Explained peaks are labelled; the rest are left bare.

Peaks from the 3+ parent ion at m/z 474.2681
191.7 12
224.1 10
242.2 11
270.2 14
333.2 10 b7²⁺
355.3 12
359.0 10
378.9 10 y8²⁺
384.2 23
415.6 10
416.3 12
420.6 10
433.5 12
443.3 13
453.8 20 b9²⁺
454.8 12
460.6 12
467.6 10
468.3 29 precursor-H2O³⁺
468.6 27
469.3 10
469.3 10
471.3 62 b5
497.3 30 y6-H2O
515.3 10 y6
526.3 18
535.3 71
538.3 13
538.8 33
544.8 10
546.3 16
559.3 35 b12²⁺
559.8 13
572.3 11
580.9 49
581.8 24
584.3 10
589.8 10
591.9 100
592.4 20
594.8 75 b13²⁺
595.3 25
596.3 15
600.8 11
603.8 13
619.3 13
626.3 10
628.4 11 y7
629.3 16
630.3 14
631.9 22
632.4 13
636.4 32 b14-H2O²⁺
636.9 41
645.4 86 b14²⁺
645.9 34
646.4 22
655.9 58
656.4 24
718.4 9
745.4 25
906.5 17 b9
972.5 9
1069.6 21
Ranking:
1. GERGAPPKIPGGATL: high
Modifications: none; Chemical formula: C62H105N19O19; Monoisotopic mass: 1419.7834 Da; Intensity explained: 29%; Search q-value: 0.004; Taxon: Homo sapiens; Precursor neutral mass: 1419.782 Da

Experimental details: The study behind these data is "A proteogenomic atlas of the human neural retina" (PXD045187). Origin (species): Homo sapiens. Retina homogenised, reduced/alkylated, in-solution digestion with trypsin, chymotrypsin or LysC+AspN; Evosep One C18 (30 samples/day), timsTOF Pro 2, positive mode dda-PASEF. Peptides were generated by digestion with chymotrypsin. Instrument = timsTOF Pro 2. Fragment masses are of low resolution, good to about 0.5 m/z.